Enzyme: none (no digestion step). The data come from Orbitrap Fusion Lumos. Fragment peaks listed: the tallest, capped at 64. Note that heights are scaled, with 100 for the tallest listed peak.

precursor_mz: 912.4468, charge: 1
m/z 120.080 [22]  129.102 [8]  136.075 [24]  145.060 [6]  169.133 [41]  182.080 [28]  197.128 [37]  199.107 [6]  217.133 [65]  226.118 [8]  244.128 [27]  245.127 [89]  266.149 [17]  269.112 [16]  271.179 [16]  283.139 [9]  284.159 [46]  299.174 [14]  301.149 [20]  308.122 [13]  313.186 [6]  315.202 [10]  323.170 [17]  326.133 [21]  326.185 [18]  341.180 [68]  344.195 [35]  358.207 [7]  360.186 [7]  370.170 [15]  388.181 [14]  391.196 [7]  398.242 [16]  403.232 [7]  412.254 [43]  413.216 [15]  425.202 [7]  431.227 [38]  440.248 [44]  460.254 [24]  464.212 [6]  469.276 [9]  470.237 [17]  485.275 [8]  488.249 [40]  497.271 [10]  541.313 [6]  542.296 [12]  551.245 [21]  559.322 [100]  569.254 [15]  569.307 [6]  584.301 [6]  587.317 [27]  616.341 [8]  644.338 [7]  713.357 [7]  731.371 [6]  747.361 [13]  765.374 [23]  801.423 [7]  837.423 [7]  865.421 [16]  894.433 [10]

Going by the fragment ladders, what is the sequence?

The 1+ precursor at m/z 912.4468 corresponds to a neutral mass of 911.440 Da.

From the C-terminus, the y series, with water plus one proton (19.018) as its origin:
y1 182.080: +163.062 = Y
y2 269.112: +87.032 = S
y3 326.133: +57.021 = G
y4 425.202: +99.069 = V
y6 569.254: +144.052 = a gap, perhaps G + S
y8 765.374: +196.120 = a gap, perhaps P + V
From the last y ion to the intact peptide (MH+): 147.07 = F

b ions in order from the N-terminus, measured from a proton (1.007):
b2 245.127: +244.120 = a gap, perhaps F + P, or L/I + M
b3 344.195: +99.068 = V
b4 431.227: +87.032 = S
b5 488.249: +57.022 = G
b6 587.317: +99.068 = V
b7 644.338: +57.021 = G
b8 731.371: +87.033 = S
From the end of the b ladder to the whole peptide (MH+, less water): 163.07 = Y

b 245.127 plus y 765.374 differs from the neutral mass plus two protons by 97.05 = P

The matching sequence is FPVSGVGSY, which has a calculated mass of 911.439 Da.

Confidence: 99%
Assignments: 120.08 imm. F, 136.08 imm. Y, 145.06 int(SG), 169.13 int(PV-CO), 182.08 y1, 197.13 int(PV), 217.13 a2, 226.12 int(VSG-H2O), 244.13 int(VSG), 245.13 b2, 266.15 int(PVS-H2O), 269.11 y2, 284.16 int(PVS), 301.15 int(SGVG), 308.12 y3-H2O, 326.13 y3, 341.18 int(PVSG), 344.20 b3, 403.23 a4, 413.22 b4-H2O, 425.20 y4, 431.23 b4, 440.25 int(PVSGV), 460.25 a5, 464.21 y5-H2O, 470.24 b5-H2O, 488.25 b5, 497.27 int(PVSGVG), 551.25 y6-H2O, 559.32 a6, 569.25 y6, 569.31 b6-H2O, 587.32 b6, 616.34 a7, 644.34 b7, 713.36 b8-H2O, 731.37 b8, 747.36 y8-H2O, 765.37 y8, 894.43 precursor-H2O